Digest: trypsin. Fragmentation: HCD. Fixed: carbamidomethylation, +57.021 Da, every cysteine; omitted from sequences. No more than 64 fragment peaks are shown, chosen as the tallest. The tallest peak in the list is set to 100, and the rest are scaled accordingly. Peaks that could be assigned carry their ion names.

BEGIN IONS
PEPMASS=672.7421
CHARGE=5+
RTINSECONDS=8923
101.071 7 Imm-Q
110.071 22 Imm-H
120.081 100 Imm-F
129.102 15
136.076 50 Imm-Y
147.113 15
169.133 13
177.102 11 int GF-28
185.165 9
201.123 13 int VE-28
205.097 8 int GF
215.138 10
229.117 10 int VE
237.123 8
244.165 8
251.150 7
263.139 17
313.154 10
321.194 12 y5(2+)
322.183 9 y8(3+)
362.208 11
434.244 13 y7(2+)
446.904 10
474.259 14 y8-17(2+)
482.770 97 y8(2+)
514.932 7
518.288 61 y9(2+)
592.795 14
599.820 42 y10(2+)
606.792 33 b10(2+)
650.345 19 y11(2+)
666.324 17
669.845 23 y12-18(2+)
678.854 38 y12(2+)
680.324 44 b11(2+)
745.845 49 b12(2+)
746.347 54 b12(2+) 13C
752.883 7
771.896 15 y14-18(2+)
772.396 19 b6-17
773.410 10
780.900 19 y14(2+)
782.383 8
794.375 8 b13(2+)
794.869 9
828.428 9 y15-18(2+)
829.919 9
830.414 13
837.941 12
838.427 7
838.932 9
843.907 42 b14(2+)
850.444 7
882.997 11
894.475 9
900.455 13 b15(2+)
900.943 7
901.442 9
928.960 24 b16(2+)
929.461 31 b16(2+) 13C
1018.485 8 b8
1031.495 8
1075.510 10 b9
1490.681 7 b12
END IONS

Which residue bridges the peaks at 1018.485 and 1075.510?
Measured gap 57.025 versus residue mass 57.021: a match to glycine (G).

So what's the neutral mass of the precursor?
A neutral mass of 3358.674 Da follows from (m/z − 1.00728) × 5.

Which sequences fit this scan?
YQRVELNDGHFMPVLGFGTYAPPEVPRNR
Certainty: 0.99
Other candidates: none

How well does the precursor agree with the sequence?
Against the calculated m/z of 672.7407, the error is +2.1 ppm.

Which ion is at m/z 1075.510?
m/z 1075.510 is due to b9, that is, the first 9 residues (YQRVELNDG), charge 1+.

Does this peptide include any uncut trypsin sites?
The sequence shows 2: after R3 and R27.

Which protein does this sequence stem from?
Aldo-keto reductase family 1 member C4 (AKR1C4, P17516), residues 5 to 33.